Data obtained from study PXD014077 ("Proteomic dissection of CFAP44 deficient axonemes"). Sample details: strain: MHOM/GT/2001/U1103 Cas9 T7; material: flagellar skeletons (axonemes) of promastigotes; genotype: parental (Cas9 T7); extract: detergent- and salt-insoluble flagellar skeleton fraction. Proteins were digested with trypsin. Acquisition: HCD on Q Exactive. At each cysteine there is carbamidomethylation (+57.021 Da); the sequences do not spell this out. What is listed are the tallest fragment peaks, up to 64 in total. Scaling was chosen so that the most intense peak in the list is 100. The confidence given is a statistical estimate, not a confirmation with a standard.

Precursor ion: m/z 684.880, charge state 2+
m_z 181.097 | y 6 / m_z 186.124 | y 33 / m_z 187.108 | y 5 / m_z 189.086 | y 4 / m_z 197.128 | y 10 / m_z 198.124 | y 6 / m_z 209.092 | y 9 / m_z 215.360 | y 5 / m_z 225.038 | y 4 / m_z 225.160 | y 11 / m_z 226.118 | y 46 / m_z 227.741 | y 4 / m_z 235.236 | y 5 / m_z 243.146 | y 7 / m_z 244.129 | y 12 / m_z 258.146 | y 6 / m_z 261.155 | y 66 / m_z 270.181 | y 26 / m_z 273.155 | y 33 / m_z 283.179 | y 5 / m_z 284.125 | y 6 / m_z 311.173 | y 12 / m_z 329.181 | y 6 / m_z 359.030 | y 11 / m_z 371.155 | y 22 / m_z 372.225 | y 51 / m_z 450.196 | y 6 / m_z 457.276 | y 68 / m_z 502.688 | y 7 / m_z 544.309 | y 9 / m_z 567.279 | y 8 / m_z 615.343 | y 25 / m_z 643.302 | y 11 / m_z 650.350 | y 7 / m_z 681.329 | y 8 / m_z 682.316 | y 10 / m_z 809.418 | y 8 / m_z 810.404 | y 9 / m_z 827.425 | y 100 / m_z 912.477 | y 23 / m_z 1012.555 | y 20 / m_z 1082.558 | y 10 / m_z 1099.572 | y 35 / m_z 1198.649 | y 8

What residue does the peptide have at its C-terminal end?
Lysine, K.

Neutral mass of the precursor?
Neutral mass: 1367.745 Da; formula: (m/z − 1.00728) × 2.

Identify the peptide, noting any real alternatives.
GIVSGKPDASPVNK, probability 99%

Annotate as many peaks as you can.
186.12 is internal-GK; 187.11 is internal-VS; 197.13 is internal-PV; 243.15 is y2-18; 244.13 is y2-17; 261.16 is y2; 270.18 is b3; 273.16 is internal-SGK; 284.13 is internal-PDA; 311.17 is internal-PVN; 371.16 is internal-PDAS; 372.23 is internal-VSGK; 457.28 is y4; 544.31 is y5; 567.28 is internal-PDASPV; 615.34 is y6; 809.42 is y8-18; 810.40 is y8-17; 827.43 is y8; 912.48 is b10; 1099.57 is y11; 1198.65 is y12